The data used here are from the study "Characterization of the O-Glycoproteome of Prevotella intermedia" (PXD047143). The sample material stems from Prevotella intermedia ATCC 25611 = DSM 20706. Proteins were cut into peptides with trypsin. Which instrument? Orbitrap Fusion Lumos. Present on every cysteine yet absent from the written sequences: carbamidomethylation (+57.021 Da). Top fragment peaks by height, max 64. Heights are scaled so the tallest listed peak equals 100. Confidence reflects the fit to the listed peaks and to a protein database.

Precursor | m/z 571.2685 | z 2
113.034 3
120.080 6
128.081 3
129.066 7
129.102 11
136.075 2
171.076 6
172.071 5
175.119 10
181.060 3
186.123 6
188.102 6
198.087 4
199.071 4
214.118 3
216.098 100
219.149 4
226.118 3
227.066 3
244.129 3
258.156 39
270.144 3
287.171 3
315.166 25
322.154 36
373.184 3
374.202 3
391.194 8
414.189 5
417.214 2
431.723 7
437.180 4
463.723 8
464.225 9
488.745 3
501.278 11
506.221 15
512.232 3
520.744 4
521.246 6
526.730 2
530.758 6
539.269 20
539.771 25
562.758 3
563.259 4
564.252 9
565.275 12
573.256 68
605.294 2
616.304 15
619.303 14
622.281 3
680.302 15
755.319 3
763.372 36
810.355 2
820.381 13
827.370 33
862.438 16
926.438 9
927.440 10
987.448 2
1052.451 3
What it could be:
1) TNVFDKDM[+15.9949]R (0.99)
Modifications: oxidation on M8
Chemical formula: C47H76N14O17S
Bonds covered: 8 of 8
Precursor neutral mass: 1140.522 Da
Assignments: 120.080 immonium F, 175.119 y1, 186.123 NV-CO internal, 188.102 a2, 198.087 b2-H2O, 199.071 b2-NH3, 214.118 NV internal, 216.098 b2, 244.129 DK internal, 258.156 y2-CH4SO, 287.171 a3, 315.166 b3, 322.154 y2, 373.184 y3-CH4SO, 414.189 y6^2, 431.723 y7-CH4SO^2, 437.180 y3, 463.723 y7^2, 464.225 y7^2 iso1, 488.745 y8-CH4SO^2, 501.278 y4-CH4SO, 506.221 FDKD internal, 512.232 y8-NH3^2, 520.744 y8^2, 521.246 y8^2 iso1, 539.269 prec-CH4SO^2, 539.771 prec-CH4SO^2 iso1, 562.758 prec-NH3^2, 565.275 y4, 616.304 y5-CH4SO, 680.302 y5, 763.372 y6-CH4SO, 820.381 b7, 827.370 y6, 862.438 y7-CH4SO, 926.438 y7, 927.440 y7 iso1